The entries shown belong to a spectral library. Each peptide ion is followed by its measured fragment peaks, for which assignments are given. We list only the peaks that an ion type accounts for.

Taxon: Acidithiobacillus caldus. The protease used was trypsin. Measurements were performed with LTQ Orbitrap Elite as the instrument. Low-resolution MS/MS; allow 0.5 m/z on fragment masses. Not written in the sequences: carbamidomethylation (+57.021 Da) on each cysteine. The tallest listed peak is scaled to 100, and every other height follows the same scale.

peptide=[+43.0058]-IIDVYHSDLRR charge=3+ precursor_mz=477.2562
(222.62 37)[y3++]  (270.19 4)[b2]  (349.22 5)[y8+++]  (385.26 4)[b3]  (392.24 5)[y6++]  (456.24 13)[a4]  (523.33 18)[y8++]  (580.85 72)[y9++]
(637.42 100)[y10++]  (986.53 9)[b8]  (987.57 4)[b8 isotope]
How sure: fairly confident, 85%